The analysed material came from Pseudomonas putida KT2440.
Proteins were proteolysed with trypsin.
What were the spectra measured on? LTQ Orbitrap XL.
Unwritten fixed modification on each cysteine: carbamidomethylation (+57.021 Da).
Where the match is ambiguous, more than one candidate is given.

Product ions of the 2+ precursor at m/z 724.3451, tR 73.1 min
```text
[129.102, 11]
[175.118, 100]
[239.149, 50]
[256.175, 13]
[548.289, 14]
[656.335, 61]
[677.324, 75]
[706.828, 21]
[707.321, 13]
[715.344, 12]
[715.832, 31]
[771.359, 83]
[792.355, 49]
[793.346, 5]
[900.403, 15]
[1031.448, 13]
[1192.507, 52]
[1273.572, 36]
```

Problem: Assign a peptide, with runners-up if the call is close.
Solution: {"VRGEVDDEMIER": "99%"}

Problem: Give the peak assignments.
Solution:
- y1, 175.118
- y4, 548.289
- y5, 677.324
- y6, 792.355
- y10, 1192.507
- b2, 256.175
- b6, 656.335
- b7, 771.359
- b8, 900.403
- b9, 1031.448
- b11, 1273.572
- b2-NH3, 239.149
- p-H2O++, 715.344
- p-NH3++, 715.832

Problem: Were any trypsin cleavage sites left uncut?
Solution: 1; cleavage was missed after R2.

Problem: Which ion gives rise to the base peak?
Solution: The ion y1 gives the peak at m/z 175.118; it corresponds to the last residue (R), charge 1+.

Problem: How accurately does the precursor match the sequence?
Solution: theoretical_mz=724.3459; error=-1.1 ppm.

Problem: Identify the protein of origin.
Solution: Pseudouridine synthase (rluB, A0A140FWP7), residues 156 to 167.